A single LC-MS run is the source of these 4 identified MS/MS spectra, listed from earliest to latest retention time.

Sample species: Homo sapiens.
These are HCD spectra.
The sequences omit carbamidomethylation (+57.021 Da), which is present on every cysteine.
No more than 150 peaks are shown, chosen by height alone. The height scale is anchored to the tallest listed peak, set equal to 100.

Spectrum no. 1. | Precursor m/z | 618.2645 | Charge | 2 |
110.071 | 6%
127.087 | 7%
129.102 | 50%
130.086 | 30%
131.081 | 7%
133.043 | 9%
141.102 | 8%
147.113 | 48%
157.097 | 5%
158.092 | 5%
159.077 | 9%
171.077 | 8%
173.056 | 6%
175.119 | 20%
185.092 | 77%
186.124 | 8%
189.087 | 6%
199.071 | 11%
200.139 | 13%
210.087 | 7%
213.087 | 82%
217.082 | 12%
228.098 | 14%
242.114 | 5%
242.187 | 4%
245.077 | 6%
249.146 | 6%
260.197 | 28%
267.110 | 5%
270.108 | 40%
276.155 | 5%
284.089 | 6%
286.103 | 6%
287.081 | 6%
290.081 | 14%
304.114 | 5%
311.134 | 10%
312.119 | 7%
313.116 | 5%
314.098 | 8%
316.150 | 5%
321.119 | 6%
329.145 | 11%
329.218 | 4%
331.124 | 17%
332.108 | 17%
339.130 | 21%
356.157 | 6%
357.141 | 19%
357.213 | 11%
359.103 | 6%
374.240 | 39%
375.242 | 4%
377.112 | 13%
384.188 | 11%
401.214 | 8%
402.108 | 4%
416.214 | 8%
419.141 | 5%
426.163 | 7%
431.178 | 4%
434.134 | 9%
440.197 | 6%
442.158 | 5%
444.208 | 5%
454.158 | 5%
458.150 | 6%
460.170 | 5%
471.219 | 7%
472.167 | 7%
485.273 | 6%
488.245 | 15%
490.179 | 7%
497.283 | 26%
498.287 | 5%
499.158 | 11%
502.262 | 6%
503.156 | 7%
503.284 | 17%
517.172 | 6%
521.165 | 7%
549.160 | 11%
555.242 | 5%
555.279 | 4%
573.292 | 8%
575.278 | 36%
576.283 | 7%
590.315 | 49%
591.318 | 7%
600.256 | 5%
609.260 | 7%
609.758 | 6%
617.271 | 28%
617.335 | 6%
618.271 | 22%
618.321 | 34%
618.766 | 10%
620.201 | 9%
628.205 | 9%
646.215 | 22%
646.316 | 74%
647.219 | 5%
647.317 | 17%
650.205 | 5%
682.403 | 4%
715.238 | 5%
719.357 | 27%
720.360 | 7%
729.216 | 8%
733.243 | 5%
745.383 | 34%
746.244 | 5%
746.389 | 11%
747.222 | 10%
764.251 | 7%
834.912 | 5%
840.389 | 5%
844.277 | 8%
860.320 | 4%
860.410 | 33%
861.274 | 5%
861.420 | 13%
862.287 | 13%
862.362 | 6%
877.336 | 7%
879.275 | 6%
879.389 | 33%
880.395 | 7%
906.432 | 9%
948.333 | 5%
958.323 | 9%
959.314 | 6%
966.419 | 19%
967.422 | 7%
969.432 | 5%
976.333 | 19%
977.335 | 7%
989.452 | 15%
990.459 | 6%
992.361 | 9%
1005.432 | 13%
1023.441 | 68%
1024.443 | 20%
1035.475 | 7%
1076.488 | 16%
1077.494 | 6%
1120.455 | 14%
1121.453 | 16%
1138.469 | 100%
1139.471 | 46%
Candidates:
1. PDGSCESENIK | confident, 99%
PTMs: only the fixed ones | Monoisotopic mass: 1234.5136 Da | Share of listed intensity explained: 58% | Cleavages seen: 10 of 10 | Organism: Homo sapiens
Peak identities: 129.10 y1-H2O, 130.09 y1-NH3, 133.04 Imm-C(cam), 147.11 y1, 173.06 int DG, 185.09 a2, 189.09 int ES-CO, 199.07 int ES-H2O, 213.09 b2, 217.08 int ES, 242.11 a3, 242.19 y2-H2O, 260.20 y2, 270.11 b3, 290.08 int CE, 313.12 int SEN-H2O, 329.15 a4, 331.12 int SEN, 339.13 b4-H2O, 357.14 b4, 357.21 y3-NH3, 359.10 int SCE-H2O, 374.24 y3, 375.24 y3 isotope, 377.11 int SCE, 434.13 int GSCE, 440.20 y7^2, 444.21 int SENI, 460.17 int ESEN, 485.27 y4-H2O, 499.16 b5-H2O, 503.28 y4, 517.17 b5, 573.29 y5-NH3, 590.32 y5, 591.32 y5 isotope, 609.26 p-H2O^2, 609.76 p-H2O^2 isotope, 628.21 b6-H2O, 646.22 b6, 647.22 b6 isotope, 715.24 b7-H2O, 719.36 y6, 720.36 y6 isotope, 733.24 b7, 844.28 b8-H2O, 862.29 b8, 862.36 y7-NH3, 879.39 y7, 880.40 y7 isotope, 948.33 a9, 958.32 b9-H2O, 959.31 b9-NH3, 966.42 y8, 967.42 y8 isotope, 976.33 b9, 977.34 b9 isotope, 1005.43 y9-H2O, 1023.44 y9, 1024.44 y9 isotope, 1120.46 y10-H2O, 1121.45 y10-H2O isotope, 1138.47 y10, 1139.47 y10 isotope

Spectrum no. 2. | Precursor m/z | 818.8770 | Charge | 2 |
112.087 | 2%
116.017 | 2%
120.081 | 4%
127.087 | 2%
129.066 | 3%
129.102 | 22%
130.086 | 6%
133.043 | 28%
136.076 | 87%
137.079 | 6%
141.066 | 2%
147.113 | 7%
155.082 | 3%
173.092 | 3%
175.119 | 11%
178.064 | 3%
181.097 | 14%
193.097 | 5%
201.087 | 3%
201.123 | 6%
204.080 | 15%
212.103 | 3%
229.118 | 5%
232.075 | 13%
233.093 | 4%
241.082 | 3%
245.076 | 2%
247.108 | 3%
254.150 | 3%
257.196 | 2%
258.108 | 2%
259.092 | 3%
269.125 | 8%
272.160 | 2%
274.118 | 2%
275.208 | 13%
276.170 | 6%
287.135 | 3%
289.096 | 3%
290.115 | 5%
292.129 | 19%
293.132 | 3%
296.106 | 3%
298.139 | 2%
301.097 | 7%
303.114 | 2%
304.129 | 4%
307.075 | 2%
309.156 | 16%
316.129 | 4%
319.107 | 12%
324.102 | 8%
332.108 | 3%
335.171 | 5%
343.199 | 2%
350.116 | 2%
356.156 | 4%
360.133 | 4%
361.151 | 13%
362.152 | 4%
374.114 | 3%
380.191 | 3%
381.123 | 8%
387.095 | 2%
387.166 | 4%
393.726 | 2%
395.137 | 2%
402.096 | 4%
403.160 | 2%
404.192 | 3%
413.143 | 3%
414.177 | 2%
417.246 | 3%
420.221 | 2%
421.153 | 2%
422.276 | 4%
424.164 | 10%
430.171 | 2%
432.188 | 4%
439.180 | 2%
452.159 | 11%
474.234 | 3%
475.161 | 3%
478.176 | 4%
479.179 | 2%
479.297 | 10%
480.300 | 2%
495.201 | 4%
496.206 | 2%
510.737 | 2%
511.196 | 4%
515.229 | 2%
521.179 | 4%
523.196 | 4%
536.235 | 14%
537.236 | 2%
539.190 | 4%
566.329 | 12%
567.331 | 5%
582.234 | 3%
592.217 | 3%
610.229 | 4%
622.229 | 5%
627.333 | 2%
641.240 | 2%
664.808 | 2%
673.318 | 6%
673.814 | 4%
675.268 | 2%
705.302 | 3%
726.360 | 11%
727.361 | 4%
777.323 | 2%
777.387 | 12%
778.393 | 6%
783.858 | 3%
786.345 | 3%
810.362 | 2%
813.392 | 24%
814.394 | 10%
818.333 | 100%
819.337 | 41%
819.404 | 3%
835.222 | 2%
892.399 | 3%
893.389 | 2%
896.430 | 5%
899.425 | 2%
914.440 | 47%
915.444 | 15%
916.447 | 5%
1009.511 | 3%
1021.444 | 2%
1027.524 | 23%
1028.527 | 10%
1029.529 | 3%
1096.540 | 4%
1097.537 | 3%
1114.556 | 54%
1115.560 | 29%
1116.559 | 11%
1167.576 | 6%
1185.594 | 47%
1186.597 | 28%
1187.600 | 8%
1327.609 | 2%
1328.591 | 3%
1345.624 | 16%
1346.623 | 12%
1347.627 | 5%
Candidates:
1. AGYCASLTSCSGFKK | confident, 99%
PTMs: only the fixed ones | Monoisotopic mass: 1635.7385 Da | Share of listed intensity explained: 65% | Cleavages seen: 13 of 14 | Organism: Homo sapiens
Peak identities: 120.08 Imm-F, 129.07 b2, 129.10 y1-H2O, 130.09 y1-NH3, 133.04 Imm-C(cam), 136.08 Imm-Y, 137.08 Imm-Y isotope, 147.11 y1, 201.12 int SL, 204.08 int CA-CO, 232.08 int CA, 254.15 int ASL-H2O, 257.20 y2-H2O, 272.16 int ASL, 274.12 b3-H2O, 275.21 y2, 276.17 int FK, 292.13 b3, 293.13 b3 isotope, 296.11 int YC-CO, 301.10 int CAS-H2O, 319.11 int CAS, 324.10 int YC, 381.12 int GYC, 395.14 int YCA, 420.22 int SGFK, 422.28 y3, 424.16 a4, 432.19 int CASL, 452.16 b4, 479.30 y4, 480.30 y4 isotope, 495.20 a5, 496.21 a5 isotope, 523.20 b5, 566.33 y5, 567.33 y5 isotope, 582.23 a6, 592.22 b6-H2O, 610.23 b6, 664.81 y12-NH3^2, 673.32 y12^2, 673.81 y12^2 isotope, 705.30 b7-H2O, 726.36 y6, 727.36 y6 isotope, 810.36 p-NH3^2, 813.39 y7, 814.39 y7 isotope, 893.39 b9-H2O, 896.43 y8-H2O, 914.44 y8, 915.44 y8 isotope, 916.45 y8 2nd isotope, 1009.51 y9-H2O, 1027.52 y9, 1028.53 y9 isotope, 1029.53 y9 2nd isotope, 1096.54 y10-H2O, 1097.54 y10-H2O isotope, 1114.56 y10, 1115.56 y10 isotope, 1116.56 y10 2nd isotope, 1167.58 y11-H2O, 1185.59 y11, 1186.60 y11 isotope, 1187.60 y11 2nd isotope, 1327.61 y12-H2O, 1328.59 y12-NH3, 1345.62 y12, 1346.62 y12 isotope, 1347.63 y12 2nd isotope

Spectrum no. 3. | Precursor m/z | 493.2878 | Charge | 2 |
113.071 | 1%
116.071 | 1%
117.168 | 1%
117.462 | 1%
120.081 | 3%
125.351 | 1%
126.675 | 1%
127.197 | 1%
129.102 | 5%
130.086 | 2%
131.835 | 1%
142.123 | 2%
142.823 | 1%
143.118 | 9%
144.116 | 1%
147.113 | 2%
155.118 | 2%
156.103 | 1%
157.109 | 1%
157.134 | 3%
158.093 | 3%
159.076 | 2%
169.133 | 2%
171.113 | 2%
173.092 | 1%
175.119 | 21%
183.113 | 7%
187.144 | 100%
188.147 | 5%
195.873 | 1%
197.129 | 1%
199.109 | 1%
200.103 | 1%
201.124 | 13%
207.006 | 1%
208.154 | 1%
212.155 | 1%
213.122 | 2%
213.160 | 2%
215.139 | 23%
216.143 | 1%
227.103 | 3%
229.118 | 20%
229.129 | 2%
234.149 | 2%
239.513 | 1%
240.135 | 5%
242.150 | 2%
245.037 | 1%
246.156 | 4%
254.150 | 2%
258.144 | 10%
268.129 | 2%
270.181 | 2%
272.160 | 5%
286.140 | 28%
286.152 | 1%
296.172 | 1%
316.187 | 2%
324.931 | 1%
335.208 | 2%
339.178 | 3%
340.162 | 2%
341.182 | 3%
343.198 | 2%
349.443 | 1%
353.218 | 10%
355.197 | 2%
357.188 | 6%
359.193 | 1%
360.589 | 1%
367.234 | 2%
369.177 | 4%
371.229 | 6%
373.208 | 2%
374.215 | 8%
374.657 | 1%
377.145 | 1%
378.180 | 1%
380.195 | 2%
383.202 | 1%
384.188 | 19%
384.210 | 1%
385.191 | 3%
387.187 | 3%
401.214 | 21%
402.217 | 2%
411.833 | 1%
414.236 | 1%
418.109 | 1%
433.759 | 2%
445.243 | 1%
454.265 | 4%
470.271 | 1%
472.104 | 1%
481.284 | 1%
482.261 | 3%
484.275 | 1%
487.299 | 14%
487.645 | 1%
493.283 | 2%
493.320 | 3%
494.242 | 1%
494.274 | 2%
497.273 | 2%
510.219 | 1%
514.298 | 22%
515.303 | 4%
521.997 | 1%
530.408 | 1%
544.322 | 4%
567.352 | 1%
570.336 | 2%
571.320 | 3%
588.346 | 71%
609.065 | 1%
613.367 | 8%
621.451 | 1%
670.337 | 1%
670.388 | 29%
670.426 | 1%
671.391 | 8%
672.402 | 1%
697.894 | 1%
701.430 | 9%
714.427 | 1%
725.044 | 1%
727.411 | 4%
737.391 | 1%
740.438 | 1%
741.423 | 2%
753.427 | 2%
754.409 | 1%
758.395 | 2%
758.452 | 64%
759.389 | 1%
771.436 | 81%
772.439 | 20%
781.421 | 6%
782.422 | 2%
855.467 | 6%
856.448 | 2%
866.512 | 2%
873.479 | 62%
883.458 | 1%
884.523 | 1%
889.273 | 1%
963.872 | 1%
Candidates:
1. TLTGVLPER | fairly confident, 90%
PTMs: none | Monoisotopic mass: 984.5604 Da | Share of listed intensity explained: 48% | Cleavages seen: 7 of 8
Peak identities: 157.11 y1-H2O, 158.09 y1-NH3, 159.08 int TG, 175.12 y1, 187.14 a2, 188.15 a2 isotope, 197.13 b2-H2O, 199.11 int PE-CO, 213.16 int VL, 215.14 b2, 216.14 b2 isotope, 227.10 int PE, 240.14 int TGV-H2O, 254.15 int LTG-H2O, 258.14 int TGV, 270.18 int GVL, 272.16 int LTG, 286.15 y2-H2O, 316.19 b3, 355.20 b4-H2O, 367.23 int GVLP, 371.23 int LTGV, 373.21 b4, 383.20 y3-H2O, 384.19 y3-NH3, 385.19 y3-NH3 isotope, 401.21 y3, 402.22 y3 isotope, 433.76 y8-H2O^2, 454.27 b5-H2O, 497.27 y4-NH3, 514.30 y4, 515.30 y4 isotope, 567.35 b6-H2O, 613.37 y5, 670.39 y6, 671.39 y6 isotope, 753.43 y7-H2O, 754.41 y7-NH3, 771.44 y7, 772.44 y7 isotope, 866.51 y8-H2O, 884.52 y8

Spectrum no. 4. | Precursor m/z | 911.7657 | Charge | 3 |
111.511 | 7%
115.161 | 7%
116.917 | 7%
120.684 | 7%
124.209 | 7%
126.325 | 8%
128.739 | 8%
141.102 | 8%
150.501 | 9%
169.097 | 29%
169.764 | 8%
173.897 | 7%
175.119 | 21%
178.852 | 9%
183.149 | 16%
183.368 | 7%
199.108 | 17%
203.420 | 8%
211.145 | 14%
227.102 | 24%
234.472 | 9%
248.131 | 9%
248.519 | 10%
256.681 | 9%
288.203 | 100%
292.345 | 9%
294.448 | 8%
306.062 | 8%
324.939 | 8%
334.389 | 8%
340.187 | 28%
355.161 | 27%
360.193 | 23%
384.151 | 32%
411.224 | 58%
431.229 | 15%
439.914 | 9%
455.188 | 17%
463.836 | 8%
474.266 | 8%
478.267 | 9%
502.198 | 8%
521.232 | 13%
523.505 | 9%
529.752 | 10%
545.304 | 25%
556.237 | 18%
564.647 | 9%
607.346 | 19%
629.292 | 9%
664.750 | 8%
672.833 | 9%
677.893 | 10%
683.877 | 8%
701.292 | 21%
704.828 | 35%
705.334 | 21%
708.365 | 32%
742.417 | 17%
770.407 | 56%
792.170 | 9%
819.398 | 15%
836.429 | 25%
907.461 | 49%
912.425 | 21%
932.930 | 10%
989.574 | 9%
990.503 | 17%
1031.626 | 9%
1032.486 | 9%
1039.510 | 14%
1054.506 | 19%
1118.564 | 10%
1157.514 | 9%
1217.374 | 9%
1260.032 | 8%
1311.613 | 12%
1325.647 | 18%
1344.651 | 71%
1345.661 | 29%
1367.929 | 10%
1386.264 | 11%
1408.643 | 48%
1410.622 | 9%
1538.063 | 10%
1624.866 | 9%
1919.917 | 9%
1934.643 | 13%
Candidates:
1. APLEPVYPGDNATPEQM[Oxidation]AQYAADLR | confident, 99%
PTMs: oxidation on M17 | Monoisotopic mass: 2732.2752 Da | Share of listed intensity explained: 70% | Cleavages seen: 15 of 24 | Organism: Homo sapiens
Peak identities: 141.10 a2, 169.10 b2, 175.12 y1, 183.15 int PL-CO, 199.11 int TP, 211.15 int PL, 227.10 int EP, 288.20 y2, 340.19 int PLE, 355.16 int PEQ, 360.19 int PVY, 384.15 int PGDN, 411.22 b4, 455.19 int PGDNA, 474.27 y4, 502.20 int PEQM[Oxidation], 545.30 y5, 556.24 int PGDNAT, 607.35 b6, 629.29 int PVYPGD, 672.83 y12-CH4SO^2, 701.29 int PEQM[Oxidation]AQ, 704.83 y12^2, 705.33 y12^2 isotope, 708.37 y6, 742.42 a7, 770.41 b7, 819.40 y7-NH3, 836.43 y7, 907.46 y8, 990.50 y9-CH4SO, 1039.51 b10, 1054.51 y9, 1118.56 y10-CH4SO, 1311.61 y11, 1325.65 b13, 1344.65 y12-CH4SO, 1345.66 y12-CH4SO isotope, 1408.64 y12